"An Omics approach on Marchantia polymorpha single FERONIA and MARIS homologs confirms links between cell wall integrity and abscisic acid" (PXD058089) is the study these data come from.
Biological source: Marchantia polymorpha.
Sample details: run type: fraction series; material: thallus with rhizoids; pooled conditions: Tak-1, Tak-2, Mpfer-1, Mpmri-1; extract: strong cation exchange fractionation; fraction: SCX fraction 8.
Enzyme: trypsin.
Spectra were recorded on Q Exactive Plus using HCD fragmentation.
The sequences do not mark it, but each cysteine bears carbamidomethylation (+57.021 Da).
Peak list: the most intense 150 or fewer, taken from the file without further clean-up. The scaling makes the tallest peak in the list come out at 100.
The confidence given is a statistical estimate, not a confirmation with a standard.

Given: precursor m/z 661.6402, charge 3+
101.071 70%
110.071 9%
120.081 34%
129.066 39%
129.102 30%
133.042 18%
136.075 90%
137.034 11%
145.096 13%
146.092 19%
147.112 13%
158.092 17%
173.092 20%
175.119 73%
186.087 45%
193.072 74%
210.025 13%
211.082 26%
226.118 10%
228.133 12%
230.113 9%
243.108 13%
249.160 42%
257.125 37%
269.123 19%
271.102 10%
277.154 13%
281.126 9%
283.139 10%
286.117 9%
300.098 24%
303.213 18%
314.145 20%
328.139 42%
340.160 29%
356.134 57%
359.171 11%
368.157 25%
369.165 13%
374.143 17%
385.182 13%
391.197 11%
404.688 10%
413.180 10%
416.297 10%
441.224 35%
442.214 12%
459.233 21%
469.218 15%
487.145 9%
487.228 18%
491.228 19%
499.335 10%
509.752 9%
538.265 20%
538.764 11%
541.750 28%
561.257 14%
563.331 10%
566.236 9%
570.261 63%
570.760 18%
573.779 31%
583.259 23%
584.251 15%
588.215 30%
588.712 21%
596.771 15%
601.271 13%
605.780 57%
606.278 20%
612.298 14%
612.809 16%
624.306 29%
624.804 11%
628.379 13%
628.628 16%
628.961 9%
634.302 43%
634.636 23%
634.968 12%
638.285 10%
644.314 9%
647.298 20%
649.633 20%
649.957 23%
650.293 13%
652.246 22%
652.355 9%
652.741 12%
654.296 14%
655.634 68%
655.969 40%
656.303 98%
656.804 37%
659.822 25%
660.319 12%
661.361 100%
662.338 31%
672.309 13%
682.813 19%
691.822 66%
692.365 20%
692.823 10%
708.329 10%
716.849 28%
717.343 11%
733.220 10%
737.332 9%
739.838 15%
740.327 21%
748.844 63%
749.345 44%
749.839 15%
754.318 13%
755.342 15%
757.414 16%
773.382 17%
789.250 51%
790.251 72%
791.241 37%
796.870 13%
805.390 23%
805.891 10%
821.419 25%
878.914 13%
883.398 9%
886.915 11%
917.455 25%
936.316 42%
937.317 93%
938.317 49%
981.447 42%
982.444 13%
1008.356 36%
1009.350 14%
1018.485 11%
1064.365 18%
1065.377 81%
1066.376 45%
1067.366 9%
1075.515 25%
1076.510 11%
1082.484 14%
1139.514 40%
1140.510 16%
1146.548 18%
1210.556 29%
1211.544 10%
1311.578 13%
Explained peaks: AG-CO internal (101.071) | imm. H (110.071) | AG internal (129.066) | imm. C(cam) (133.042) | imm. Y (136.075) | AT-CO internal (145.096) | y1-NH3 (158.092) | AT internal (173.092) | y1 (175.119) | NA internal (186.087) | b2-H2O (193.072) | b2 (211.082) | LN internal (228.133) | TAG internal (230.113) | YL-CO internal (249.160) | YL internal (277.154) | y2 (303.213) | b3-H2O (356.134) | b3 (374.143) | YLN internal (391.197) | y3 (416.297) | a4 (459.233) | b4-H2O (469.218) | b4 (487.228) | y7++ (491.228) | y4-CH4SO (499.335) | y8-CH4SO++ (509.752) | y9-CH4SO++ (538.265) | y9-CH4SO++ isotope (538.764) | y8++ (541.750) | y9-H2O++ (561.257) | y4 (563.331) | y9++ (570.261) | y9++ isotope (570.760) | y10-CH4SO++ (573.779) | b5-H2O (583.259) | y10-H2O++ (596.771) | b5 (601.271) | y10++ (605.780) | y10++ isotope (606.278) | y11-CH4SO++ (624.306) | y11-CH4SO++ isotope (624.804) | y5-CH4SO (628.379) | a6 (644.314) | y11-H2O++ (647.298) | b6-H2O (654.296) | parent-H2O+++ (655.634) | parent-H2O+++ isotope (655.969) | y11++ (656.303) | y11++ isotope (656.804) | y12-CH4SO++ (659.822) | y12-CH4SO++ isotope (660.319) | b6 (672.309) | y12-H2O++ (682.813) | y12++ (691.822) | y13-CH4SO++ (716.849) | y13-H2O++ (739.838) | y13-NH3++ (740.327) | y13++ (748.844) | y13++ isotope (749.345) | b7-H2O (755.342) | y6-CH4SO (757.414) | y14-CH4SO++ (773.382) | y14-NH3++ (796.870) | y14++ (805.390) | y14++ isotope (805.891) | y6 (821.419) | b9-H2O (883.398) | y15++ (886.915) | y7 (981.447) | y7 isotope (982.444) | y9-CH4SO (1075.515) | y9-CH4SO isotope (1076.510) | y8 (1082.484) | y9 (1139.514) | y9 isotope (1140.510) | y10-CH4SO (1146.548) | y10 (1210.556)
Sequences that fit: {"GH(ox)YLNATAGTCEEM(ox)LKR": 0.75}
Precursor neutral mass: 1981.899 Da